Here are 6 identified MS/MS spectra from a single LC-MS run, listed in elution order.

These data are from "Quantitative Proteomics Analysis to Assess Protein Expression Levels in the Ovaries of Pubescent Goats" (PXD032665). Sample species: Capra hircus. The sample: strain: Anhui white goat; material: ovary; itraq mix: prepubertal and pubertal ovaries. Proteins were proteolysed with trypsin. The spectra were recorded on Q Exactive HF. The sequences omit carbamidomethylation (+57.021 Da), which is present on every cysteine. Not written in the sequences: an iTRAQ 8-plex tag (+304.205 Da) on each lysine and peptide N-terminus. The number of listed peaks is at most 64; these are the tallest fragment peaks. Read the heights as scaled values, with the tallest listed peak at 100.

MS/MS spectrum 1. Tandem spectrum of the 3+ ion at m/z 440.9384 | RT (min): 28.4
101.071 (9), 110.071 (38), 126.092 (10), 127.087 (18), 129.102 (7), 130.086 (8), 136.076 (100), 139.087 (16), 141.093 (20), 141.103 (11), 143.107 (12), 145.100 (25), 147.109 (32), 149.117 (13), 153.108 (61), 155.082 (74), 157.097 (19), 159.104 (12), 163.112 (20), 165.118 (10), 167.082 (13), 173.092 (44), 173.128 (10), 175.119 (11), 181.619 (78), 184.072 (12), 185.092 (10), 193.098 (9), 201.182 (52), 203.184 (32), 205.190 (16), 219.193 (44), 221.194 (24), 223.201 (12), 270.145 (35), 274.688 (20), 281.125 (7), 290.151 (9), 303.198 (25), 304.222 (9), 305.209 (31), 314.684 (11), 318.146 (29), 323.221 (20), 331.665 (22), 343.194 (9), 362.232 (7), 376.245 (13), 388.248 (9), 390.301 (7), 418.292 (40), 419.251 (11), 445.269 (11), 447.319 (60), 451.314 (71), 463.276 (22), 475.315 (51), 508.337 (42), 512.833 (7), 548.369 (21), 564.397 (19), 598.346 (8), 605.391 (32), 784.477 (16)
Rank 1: GVGTPGPK
Confidence: very likely
Also possible: -
Backbone bonds with an ion: 4 of 7
Peak identities: 274.688 (y2++), 303.198 (y3++), 305.209 (intact tag), 362.232 (b1), 451.314 (y1), 548.369 (y2), 605.391 (y3)

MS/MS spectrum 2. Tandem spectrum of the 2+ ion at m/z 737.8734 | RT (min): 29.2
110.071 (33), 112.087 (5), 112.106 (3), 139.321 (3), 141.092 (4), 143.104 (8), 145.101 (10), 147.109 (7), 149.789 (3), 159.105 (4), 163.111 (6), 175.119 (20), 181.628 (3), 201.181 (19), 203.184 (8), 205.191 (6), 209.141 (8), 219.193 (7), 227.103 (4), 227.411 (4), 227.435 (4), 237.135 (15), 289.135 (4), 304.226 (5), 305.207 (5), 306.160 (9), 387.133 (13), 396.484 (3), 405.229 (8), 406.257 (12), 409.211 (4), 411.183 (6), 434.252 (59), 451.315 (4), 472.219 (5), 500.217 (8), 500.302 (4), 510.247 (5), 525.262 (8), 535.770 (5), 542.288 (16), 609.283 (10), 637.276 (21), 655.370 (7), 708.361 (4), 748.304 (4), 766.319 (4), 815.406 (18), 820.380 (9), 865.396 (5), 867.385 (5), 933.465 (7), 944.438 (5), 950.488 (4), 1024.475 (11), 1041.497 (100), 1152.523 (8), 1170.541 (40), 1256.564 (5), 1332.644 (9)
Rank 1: EPECIHVMR
Confidence: near certain
Also possible: -
Backbone bonds with an ion: 8 of 8
Peak identities: 110.071 (immonium H), 112.087 (immonium R-NH3), 175.119 (y1), 209.141 (internal-HV-CO), 227.103 (internal-PE), 237.135 (internal-HV), 289.135 (y2-NH3), 306.160 (y2), 387.133 (internal-PEC), 405.229 (y3), 406.257 (a1), 411.183 (internal-CIH), 434.252 (b1), 500.217 (internal-PECI), 510.247 (internal-CIHV), 525.262 (y4-NH3), 535.770 (b6++), 542.288 (y4), 637.276 (internal-PECIH), 655.370 (y5), 815.406 (y6), 820.380 (b4), 933.465 (b5), 944.438 (y7), 1024.475 (y8-NH3), 1041.497 (y8)

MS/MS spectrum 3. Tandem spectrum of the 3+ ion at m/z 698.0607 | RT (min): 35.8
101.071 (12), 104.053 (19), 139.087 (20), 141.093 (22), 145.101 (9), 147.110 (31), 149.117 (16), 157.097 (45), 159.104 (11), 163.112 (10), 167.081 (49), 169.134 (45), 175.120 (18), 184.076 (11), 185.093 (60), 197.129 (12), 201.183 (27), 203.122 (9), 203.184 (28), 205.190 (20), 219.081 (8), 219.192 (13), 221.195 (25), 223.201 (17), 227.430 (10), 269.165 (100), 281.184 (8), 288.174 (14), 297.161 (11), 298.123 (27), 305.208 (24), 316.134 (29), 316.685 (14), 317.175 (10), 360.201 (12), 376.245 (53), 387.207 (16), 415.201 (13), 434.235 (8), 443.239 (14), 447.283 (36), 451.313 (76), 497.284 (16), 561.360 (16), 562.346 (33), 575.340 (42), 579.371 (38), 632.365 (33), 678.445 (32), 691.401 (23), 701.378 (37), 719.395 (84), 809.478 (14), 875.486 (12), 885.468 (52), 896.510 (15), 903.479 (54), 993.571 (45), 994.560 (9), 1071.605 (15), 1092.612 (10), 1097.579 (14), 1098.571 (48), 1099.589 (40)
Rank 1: AAQGSPSPVPSMVQK
Confidence: near certain
Also possible: -
Backbone bonds with an ion: 12 of 14
Peak identities: 101.071 (immonium Q), 104.053 (immonium M), 169.134 (internal-PV-CO), 197.129 (internal-PV), 305.208 (intact tag), 376.245 (b1), 447.283 (b2), 451.313 (y1), 497.284 (y6++), 561.360 (y2-H2O), 562.346 (y2-NH3), 575.340 (b3), 579.371 (y2), 632.365 (b4), 678.445 (y3), 691.401 (a5), 701.378 (b5-H2O), 719.395 (b5), 809.478 (y4), 875.486 (a7), 885.468 (b7-H2O), 896.510 (y5), 903.479 (b7), 993.571 (y6), 1071.605 (a9), 1099.589 (b9)

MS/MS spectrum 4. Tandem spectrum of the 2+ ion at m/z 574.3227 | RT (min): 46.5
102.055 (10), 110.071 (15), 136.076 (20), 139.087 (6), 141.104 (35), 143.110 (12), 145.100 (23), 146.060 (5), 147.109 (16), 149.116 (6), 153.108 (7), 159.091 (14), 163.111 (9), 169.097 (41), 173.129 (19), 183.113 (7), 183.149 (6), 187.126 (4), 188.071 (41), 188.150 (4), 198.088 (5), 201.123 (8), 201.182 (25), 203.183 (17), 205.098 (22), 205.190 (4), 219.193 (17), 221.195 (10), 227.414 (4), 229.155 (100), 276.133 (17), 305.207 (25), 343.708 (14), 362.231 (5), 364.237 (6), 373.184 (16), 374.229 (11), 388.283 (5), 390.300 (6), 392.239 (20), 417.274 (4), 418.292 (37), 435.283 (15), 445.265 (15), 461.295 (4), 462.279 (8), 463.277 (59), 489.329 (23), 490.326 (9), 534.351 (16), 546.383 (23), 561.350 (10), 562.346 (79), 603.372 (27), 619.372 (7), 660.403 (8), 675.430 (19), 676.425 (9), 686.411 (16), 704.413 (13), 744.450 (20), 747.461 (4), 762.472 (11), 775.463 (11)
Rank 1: LANTAPAW
Confidence: near certain
Also possible: -
Backbone bonds with an ion: 7 of 7
Peak identities: 159.091 (immonium W), 205.098 (y1), 276.133 (y2), 373.184 (y3), 390.300 (a1), 418.292 (b1), 489.329 (b2), 603.372 (b3), 676.425 (a4), 686.411 (b4-H2O), 704.413 (b4), 747.461 (a5), 775.463 (b5)

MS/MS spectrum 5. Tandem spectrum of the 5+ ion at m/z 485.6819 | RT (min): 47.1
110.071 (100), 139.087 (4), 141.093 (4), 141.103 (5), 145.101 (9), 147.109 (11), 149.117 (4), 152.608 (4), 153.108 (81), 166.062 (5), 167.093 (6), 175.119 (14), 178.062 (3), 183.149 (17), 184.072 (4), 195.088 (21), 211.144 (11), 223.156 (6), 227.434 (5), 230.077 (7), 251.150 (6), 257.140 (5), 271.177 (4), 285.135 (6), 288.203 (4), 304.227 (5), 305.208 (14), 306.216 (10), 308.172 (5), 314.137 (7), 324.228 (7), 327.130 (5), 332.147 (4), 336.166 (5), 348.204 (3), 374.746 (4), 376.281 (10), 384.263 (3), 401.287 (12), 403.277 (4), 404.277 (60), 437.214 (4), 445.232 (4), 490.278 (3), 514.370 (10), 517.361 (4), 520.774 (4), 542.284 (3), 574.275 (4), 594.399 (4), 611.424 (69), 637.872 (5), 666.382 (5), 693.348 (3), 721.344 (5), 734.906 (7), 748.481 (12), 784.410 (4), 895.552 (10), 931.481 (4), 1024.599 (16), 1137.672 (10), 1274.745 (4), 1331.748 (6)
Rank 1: VINDPIHGHIEFHPLLIR
Confidence: near certain
Also possible: -
Backbone bonds with an ion: 14 of 17
Peak identities: 110.071 (immonium H), 167.093 (internal-HG-CO), 175.119 (y1), 183.149 (internal-PI-CO), 195.088 (internal-HG), 211.144 (internal-PI), 223.156 (internal-IH-CO), 230.077 (internal-ND), 251.150 (internal-IH), 257.140 (internal-FH-CO), 271.177 (y2-NH3), 285.135 (internal-FH), 288.203 (y2), 306.216 (y5++), 308.172 (internal-IHG), 324.228 (internal-PLL), 327.130 (internal-NDP), 332.147 (internal-HGH), 348.204 (internal-PIH), 374.746 (y6++), 376.281 (a1), 384.263 (y3-NH3), 401.287 (y3), 404.277 (b1), 437.214 (internal-GHIE), 445.232 (internal-IHGH), 490.278 (y12+++), 514.370 (y4), 517.361 (b2), 542.284 (internal-PIHGH), 594.399 (y5-NH3), 611.424 (y5), 637.872 (y10++), 666.382 (y11++), 734.906 (y12++), 748.481 (y6), 895.552 (y7), 1024.599 (y8), 1137.672 (y9), 1274.745 (y10), 1331.748 (y11)

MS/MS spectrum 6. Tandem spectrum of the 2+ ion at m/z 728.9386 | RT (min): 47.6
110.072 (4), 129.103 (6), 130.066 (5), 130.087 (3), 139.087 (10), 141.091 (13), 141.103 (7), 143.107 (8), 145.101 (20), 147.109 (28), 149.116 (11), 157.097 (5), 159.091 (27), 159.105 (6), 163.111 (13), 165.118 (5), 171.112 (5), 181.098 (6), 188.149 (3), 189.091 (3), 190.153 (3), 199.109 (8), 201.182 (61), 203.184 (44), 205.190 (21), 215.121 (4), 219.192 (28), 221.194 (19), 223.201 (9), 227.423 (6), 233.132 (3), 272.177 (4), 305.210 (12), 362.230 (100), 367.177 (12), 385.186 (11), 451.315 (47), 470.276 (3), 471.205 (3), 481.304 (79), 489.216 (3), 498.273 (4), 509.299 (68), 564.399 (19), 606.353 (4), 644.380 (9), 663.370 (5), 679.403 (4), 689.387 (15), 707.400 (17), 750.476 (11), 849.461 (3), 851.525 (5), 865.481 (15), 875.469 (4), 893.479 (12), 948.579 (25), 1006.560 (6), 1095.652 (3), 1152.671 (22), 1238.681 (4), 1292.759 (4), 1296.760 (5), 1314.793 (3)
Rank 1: GFPTWLK
Confidence: near certain
Also possible: -
Backbone bonds with an ion: 6 of 6
Peak identities: 159.091 (immonium W), 171.112 (internal-PT-CO), 181.098 (internal-PT-H2O), 199.109 (internal-PT), 305.210 (intact tag), 362.230 (b1), 367.177 (internal-PTW-H2O), 385.186 (internal-PTW), 451.315 (y1), 481.304 (a2), 509.299 (b2), 564.399 (y2), 606.353 (b3), 679.403 (a4), 689.387 (b4-H2O), 707.400 (b4), 750.476 (y3), 851.525 (y4), 865.481 (a5), 875.469 (b5-H2O), 893.479 (b5), 948.579 (y5), 1006.560 (b6), 1095.652 (y6)